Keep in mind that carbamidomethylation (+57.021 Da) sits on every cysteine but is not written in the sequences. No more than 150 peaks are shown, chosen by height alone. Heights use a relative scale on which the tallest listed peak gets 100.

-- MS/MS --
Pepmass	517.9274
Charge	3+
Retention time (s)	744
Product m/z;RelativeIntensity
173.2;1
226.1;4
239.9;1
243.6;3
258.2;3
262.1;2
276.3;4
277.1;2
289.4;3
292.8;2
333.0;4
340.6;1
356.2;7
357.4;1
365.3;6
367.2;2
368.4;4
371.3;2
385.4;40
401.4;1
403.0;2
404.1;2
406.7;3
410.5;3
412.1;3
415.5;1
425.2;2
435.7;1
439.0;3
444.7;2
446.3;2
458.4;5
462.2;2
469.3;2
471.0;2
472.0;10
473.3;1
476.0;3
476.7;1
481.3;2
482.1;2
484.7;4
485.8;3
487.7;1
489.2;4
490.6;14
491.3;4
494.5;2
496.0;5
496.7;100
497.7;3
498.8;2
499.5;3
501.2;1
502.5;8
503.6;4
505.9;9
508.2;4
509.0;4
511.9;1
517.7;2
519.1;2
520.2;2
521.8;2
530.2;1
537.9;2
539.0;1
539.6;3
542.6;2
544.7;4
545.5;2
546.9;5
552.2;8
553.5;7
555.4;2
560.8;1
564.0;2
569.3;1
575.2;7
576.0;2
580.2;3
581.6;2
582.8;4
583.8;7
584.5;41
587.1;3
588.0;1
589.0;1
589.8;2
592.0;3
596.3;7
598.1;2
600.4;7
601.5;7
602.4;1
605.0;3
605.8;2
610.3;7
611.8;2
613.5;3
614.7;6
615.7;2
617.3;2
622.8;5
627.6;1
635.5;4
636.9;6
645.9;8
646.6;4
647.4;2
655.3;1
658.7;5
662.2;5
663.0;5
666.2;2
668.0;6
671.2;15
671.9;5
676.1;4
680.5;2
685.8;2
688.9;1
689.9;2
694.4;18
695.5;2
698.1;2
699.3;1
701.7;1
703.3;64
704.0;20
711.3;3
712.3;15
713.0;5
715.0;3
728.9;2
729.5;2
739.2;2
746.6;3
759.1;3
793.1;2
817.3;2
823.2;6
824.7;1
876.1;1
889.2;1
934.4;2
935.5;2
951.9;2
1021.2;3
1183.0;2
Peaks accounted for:
  333.0 y3 +ADK
  446.3 y4 +L
  584.5 y10^2
  385.4 b3 +RLD
  472.0 b4 +S
  600.4 b5 +K
  703.3 b12^2
  712.3 b6-NH3
  694.4 b12-H2O^2
Putative peptide: RLDSKEM[Oxidation]ETLADK
Match confidence: 99%
Other possibilities: n/a
Mods: oxidation on M7
Chemical formula: C63H110N18O25S
Theoretical neutral mass: 1550.7610 Da
Mass error: -0.4 ppm
Share of listed intensity explained: 26%
Bonds covered: 6 of 12
Source protein: Phosphoenolpyruvate-protein phosphotransferase (C8U37_10192, A0A2T5IR09)
Protein positions: 541-553

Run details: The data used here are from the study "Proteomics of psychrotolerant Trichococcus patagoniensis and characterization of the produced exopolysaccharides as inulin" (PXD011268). The analysed material came from Trichococcus patagoniensis. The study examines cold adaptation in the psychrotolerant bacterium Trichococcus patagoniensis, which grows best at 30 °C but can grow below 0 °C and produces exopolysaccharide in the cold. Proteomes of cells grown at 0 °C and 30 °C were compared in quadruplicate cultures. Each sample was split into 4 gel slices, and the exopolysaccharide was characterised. Conditions of this sample: strain: DSM 18806T; material: cells; treatment: growth at 30 °C; extract: French press lysate, in-gel tryptic digest; fraction: gel slice b. The digest was prepared with trypsin. Acquisition: CID on LTQ Orbitrap. Fragment masses are of low resolution, good to about 0.5 m/z.